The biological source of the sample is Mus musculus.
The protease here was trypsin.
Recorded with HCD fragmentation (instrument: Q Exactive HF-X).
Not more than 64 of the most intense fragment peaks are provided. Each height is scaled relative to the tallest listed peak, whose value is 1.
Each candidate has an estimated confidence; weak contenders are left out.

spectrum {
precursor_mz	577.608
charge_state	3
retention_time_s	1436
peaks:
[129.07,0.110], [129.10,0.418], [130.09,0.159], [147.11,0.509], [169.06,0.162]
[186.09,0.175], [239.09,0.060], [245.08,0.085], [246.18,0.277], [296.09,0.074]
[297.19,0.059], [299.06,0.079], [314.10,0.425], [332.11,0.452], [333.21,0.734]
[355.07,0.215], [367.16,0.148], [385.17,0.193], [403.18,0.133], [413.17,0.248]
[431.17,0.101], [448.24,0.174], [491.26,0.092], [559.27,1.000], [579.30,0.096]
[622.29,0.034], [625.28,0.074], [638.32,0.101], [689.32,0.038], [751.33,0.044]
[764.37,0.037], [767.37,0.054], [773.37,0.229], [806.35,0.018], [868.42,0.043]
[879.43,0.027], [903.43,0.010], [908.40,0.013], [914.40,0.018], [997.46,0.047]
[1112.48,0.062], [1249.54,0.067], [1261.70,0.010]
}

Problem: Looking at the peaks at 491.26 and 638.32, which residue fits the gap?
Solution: With a residue mass of 147.07, phenylalanine (F) matches the gap of 147.06.

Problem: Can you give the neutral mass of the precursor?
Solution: M = (m/z − 1.00728) × 3 = 1729.802 Da.

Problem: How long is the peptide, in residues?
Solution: The peptide has 15 residues.

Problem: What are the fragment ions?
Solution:
b2-NH3: 169.06
b2: 186.09
y4: 491.26
y10^2: 625.28
y5: 638.32
y11^2: 689.32
y13-H2O^2: 764.37
y6: 767.37
y13^2: 773.37
y7: 868.42
y8: 997.46
y9: 1112.48
y10: 1249.54

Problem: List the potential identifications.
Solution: GQPAKHDETEFTSQR
Match confidence: confident, 99%

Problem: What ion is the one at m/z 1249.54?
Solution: The identity of the m/z 1249.54 peak is y10: the last 10 residues (HDETEFTSQR), charge 1+.

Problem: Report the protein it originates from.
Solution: Terminal uridylyltransferase 4 (Tut4, B2RX14), residues 780 to 794.

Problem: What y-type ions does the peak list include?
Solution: y4, y5, y6, y7, y8, y9, y10, y11 and y13.